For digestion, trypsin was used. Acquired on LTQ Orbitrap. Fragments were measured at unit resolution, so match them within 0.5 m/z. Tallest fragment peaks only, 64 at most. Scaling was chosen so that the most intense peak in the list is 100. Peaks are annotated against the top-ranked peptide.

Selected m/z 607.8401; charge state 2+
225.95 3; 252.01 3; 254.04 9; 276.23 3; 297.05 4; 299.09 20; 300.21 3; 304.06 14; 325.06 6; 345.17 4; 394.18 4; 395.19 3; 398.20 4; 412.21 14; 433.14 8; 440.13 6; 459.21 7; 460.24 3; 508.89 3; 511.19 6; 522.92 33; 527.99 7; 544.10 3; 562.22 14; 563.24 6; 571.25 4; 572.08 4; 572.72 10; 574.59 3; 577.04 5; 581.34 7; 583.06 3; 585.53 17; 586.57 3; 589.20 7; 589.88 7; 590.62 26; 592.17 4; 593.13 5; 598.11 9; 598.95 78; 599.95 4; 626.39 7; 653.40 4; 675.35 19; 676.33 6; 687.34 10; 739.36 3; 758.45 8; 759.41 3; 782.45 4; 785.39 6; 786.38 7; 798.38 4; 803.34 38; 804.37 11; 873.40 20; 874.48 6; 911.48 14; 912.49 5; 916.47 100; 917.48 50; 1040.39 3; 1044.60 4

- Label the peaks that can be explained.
  - 304.06: y2+
- 433.14: y3+
- 562.22: y4+
- 675.35: y5+
- 803.34: y6+
- 916.47: y7+
- 1044.60: y8+
- 522.92: y8++
- 299.09: b2+
- 412.21: b3+
- 653.40: b5+
- 782.45: b6+
- 911.48: b7+
- 544.10: y4-H2O+
- 785.39: y6-H2O+
- 786.38: y6-NH3+
- 394.18: b3-H2O+
- 598.95: p-H2O++
- 563.24: y4+ isotope
- 676.33: y5+ isotope
- 804.37: y6+ isotope
- 912.49: b7+ isotope
- 917.48: y7+ isotope

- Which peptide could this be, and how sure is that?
  [Carbamidomethyl]-LKLQLEEER
Match probability: 85%

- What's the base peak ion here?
  You are looking at y7+ at m/z 916.47, which corresponds to the last 7 residues (LQLEEER), charge 1+.

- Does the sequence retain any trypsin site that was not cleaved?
  1, located after K2.